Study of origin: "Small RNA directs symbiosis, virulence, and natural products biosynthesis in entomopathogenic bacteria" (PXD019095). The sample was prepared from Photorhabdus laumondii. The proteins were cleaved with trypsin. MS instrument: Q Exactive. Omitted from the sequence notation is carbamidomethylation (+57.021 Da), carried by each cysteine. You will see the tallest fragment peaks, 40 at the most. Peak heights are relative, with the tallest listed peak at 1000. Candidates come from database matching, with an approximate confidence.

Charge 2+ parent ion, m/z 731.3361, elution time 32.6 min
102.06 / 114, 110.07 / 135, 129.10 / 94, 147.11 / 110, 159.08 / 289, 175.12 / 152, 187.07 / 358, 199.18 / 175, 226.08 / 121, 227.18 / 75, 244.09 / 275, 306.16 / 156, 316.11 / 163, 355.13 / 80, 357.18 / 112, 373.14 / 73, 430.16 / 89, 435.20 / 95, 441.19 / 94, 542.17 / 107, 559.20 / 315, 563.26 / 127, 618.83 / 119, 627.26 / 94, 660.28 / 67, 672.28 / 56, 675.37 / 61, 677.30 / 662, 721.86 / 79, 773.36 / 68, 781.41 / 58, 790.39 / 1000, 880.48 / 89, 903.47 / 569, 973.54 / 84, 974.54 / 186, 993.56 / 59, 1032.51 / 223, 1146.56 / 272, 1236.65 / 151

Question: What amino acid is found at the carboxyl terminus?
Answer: Arginine, R.

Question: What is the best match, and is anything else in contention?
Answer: DAENEIINQEMR [99%]

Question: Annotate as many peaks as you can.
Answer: 102.06: imm. E, 159.08: a2, 175.12: y1, 187.07: b2, 226.08: internal EN-H2O, 244.09: internal EN, 306.16: y2, 316.11: b3, 355.13: internal ENE-H2O, 357.18: internal NEI, 373.14: internal ENE, 430.16: b4, 435.20: y3, 542.17: b5-NH3, 559.20: b5, 563.26: y4, 660.28: y5-NH3, 672.28: b6, 677.30: y5, 773.36: y6-NH3, 790.39: y6, 903.47: y7, 1032.51: y8, 1146.56: y9
Another precursor seems to contribute: IIDQLVDKEYVK/2 at m/z 731.91, with 147.11: y1, 227.18: b2, 781.41: y6, 880.48: y7, 993.56: y8, 1236.65: y10